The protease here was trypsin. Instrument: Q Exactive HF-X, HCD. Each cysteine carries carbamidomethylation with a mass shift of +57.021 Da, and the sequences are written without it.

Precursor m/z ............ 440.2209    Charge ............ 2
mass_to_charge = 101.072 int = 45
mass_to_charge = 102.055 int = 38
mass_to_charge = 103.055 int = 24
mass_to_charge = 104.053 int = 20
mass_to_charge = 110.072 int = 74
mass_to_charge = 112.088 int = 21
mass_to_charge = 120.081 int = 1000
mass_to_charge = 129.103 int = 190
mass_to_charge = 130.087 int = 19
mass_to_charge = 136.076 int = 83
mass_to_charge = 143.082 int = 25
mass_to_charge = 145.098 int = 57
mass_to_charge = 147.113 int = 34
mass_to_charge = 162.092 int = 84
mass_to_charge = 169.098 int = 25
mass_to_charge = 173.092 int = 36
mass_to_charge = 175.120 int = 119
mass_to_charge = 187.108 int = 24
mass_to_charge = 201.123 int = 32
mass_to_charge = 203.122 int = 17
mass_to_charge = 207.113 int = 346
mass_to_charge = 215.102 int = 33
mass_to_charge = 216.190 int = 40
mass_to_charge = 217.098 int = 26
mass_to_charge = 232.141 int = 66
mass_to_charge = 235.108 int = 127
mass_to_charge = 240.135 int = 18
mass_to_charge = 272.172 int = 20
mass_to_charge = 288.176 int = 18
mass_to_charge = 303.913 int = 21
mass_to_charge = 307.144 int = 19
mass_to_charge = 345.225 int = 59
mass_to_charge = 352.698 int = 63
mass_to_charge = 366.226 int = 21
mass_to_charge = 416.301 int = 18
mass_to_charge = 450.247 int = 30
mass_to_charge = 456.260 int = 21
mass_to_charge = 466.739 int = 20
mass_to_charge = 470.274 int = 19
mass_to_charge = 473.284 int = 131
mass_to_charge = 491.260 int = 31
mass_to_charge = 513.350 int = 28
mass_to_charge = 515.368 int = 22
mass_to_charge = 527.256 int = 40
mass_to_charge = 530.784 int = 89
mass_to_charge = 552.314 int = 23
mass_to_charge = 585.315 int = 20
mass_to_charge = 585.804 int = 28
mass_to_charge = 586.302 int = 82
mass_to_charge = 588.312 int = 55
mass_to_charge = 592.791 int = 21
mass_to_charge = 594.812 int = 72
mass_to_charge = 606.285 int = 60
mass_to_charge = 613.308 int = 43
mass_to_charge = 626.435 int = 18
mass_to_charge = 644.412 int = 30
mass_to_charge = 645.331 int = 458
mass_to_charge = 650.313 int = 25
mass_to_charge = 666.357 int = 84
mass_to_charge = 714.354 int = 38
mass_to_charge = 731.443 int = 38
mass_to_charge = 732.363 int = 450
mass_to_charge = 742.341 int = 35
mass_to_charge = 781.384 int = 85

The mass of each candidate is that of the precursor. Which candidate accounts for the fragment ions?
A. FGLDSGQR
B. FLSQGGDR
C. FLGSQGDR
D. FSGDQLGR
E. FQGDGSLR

D: FSGDQLGR. Ion matches (b and y): 2 for A, 2 for B, 2 for C, 8 for D and 2 for E.

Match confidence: 0.99
Identified fragments:
175.120: y1 +R
232.141: y2 +G
345.225: y3 +L
473.284: y4 +Q
588.312: y5 +D
645.331: y6 +G
732.363: y7 +S
235.108: b2 +FS
456.260: y4-NH3
714.354: y7-H2O
217.098: b2-H2O
207.113: a2
101.072: immonium Q
112.088: immonium R-NH3
120.081: immonium F